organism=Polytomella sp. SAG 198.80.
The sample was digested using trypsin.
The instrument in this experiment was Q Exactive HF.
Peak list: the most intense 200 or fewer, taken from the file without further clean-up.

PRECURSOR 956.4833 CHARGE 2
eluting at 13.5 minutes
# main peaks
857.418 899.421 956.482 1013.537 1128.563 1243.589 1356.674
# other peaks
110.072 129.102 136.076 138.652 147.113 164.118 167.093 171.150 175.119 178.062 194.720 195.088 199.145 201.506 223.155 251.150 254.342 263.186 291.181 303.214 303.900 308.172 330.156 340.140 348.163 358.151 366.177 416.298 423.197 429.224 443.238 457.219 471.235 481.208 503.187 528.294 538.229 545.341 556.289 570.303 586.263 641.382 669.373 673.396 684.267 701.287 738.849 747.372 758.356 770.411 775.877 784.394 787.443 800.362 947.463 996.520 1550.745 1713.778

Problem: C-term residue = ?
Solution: It is arginine (R).

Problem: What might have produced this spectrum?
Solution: VVYGHLDDPENQELKR - 99%

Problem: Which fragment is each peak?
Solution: [(175.12, "y1"), (303.21, "y2"), (416.30, "y3"), (545.34, "y4"), (673.40, "y5"), (787.44, "y6"), (1013.54, "y8"), (1128.56, "y9"), (1243.59, "y10"), (1356.67, "y11"), (747.37, "y12^2"), (1550.75, "y13"), (775.88, "y13^2"), (857.42, "y14^2"), (199.15, "b2"), (556.29, "b5"), (669.37, "b6"), (784.39, "b7"), (899.42, "b8"), (770.41, "y6-NH3"), (996.52, "y8-NH3"), (738.85, "y12-NH3^2"), (171.15, "a2"), (528.29, "a5"), (947.46, "precursor-H2O^2"), (956.48, "precursor^2"), (167.09, "int(GH-CO)"), (195.09, "int(GH)"), (223.16, "int(HL-CO)"), (251.15, "int(HL)"), (308.17, "int(GHL)"), (358.15, "int(YGH)"), (366.18, "int(HLD)"), (423.20, "int(GHLD)"), (457.22, "int(VYGH)"), (471.24, "int(YGHL)"), (110.07, "imm(H)"), (136.08, "imm(Y)")]

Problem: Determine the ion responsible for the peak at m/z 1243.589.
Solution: The peak at m/z 1243.589 is assigned to y10, which represents the last 10 residues (DDPENQELKR), charge 1+.

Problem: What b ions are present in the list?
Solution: b2, b5, b6, b7 and b8.

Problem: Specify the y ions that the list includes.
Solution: y1, y2, y3, y4, y5, y6, y8, y9, y10, y11, y12, y13 and y14.